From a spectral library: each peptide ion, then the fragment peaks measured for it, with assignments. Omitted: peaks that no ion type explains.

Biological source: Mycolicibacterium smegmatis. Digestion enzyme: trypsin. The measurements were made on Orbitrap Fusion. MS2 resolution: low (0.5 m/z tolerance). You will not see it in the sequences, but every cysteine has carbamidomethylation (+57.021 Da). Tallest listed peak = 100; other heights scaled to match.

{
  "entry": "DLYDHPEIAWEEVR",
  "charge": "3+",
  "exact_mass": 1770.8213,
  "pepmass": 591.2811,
  "peakList": [[136.11, 15, "immonium Y"], [159.06, 29, "immonium W"], [175.12, 25, "y1"], [201.10, 100, "a2"], [274.19, 29, "y2"], [403.27, 14, "y3"], [532.28, 37, "y4"], [624.31, 16, "y10-H2O^2"], [644.36, 13, "b5"], [676.35, 20, "b11-H2O^2"], [718.34, 31, "y5"], [772.61, 22, "y12^2"], [789.38, 23, "y6"], [1128.53, 46, "y9"], [1129.60, 31, "y9 13C"]]
}
Chance of being right: 99%

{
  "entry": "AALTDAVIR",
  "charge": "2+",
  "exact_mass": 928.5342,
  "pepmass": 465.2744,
  "peakList": [[143.06, 26, "b2"], [157.10, 16, "y1-H2O"], [175.15, 50, "y1"], [256.13, 15, "b3"], [271.16, 11, "y2-NH3"], [288.22, 18, "y2"], [387.24, 15, "y3"], [458.32, 63, "y4"], [459.20, 8, "y4 13C"], [573.35, 43, "y5"], [574.20, 13, "y5 13C"], [674.37, 100, "y6"], [675.31, 21, "y6 13C"], [787.45, 40, "y7"], [788.45, 8, "y7 13C"]]
}
Chance of being right: 99%